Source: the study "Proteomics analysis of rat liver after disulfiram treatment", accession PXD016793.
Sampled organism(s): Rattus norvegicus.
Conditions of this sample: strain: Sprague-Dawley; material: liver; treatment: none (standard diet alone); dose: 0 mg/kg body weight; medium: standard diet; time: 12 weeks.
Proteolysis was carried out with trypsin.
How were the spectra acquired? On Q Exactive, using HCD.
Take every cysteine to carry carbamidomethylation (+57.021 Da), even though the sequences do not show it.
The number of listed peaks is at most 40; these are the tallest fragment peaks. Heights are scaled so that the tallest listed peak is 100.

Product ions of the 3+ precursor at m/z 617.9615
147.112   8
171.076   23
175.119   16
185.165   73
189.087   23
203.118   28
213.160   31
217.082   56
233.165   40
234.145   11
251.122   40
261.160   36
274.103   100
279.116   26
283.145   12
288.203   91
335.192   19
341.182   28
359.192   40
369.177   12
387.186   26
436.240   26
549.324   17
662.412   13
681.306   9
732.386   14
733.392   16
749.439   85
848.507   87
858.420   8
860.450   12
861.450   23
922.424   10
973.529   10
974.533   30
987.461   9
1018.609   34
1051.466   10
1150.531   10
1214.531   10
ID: VLFMFYEDM[+15.9949]KEDIR
Chance of being right: 0.99
Modified residues: oxidation on M9
Precursor mass error: +2.4 ppm
Matched intensity: 22%
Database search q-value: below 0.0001
Measured neutral mass: 1850.863 Da
Fragment matches: 175.119 y1, 185.165 a2, 213.160 b2, 288.203 y2, 681.306 y10^2, 922.424 y7, 1051.466 y8, 1150.531 y9-CH4SO, 1214.531 y9
Probable co-eluting peptide: TDGLVSLLTTSK, charge 2, m/z 617.85; its peaks: 147.112 y1, 217.082 b2, 234.145 y2, 274.103 b3, 335.192 y3, 387.186 b4, 436.240 y4, 549.324 y5, 662.412 y6, 749.439 y7, 848.507 y8, 1018.609 y10